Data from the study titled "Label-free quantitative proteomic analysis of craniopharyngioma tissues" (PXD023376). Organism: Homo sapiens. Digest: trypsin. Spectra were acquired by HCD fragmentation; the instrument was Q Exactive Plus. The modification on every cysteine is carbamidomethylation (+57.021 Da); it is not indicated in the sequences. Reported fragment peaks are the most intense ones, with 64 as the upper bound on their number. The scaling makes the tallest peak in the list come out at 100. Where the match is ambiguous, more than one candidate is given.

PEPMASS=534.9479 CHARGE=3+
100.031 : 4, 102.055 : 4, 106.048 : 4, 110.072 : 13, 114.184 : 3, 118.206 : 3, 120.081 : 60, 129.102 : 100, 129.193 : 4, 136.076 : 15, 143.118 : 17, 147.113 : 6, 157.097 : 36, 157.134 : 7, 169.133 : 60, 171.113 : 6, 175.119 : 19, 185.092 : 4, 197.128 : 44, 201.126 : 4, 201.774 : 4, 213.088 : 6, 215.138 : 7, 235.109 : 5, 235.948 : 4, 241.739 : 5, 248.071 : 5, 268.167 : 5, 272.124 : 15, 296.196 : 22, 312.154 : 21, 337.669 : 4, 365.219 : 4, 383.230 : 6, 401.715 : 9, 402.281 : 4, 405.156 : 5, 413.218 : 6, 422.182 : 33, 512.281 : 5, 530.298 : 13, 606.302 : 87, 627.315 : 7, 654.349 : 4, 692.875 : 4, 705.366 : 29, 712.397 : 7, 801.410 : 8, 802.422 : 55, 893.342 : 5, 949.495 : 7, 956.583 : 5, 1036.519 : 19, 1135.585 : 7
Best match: GVDPVVSFPVALSCR [almost certain]
Intensity explained: 84%; Bonds covered: 10 of 14; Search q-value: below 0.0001; Protein: Lutropin subunit beta (LHB, P01229); Position in protein: 95-109; Species: Homo sapiens; Measured neutral mass: 1601.822 Da; Stretches of unproven order: G1-V2, P4-V5, A11-L12, S13-C14
Interpreted peaks: 175.119 -> y1; 422.182 -> y3; 606.302 -> y5; 705.366 -> y6; 802.422 -> y7; 401.715 -> y7^2+; 949.495 -> y8; 1036.519 -> y9; 1135.585 -> y10; 157.097 -> b2; 272.124 -> b3; 654.349 -> b7; 801.410 -> b8; 405.156 -> y3-NH3; 129.102 -> a2; 143.118 -> int(VA-CO); 169.133 -> int(PV-CO); 171.113 -> int(VA); 185.092 -> int(DP-CO); 197.128 -> int(PV); 213.088 -> int(DP); 235.109 -> int(SF); 248.071 -> int(SC); 268.167 -> int(PVA); 296.196 -> int(PVV); 312.154 -> int(VDP); 383.230 -> int(PVVS); 530.298 -> int(PVVSF); 120.081 -> imm. F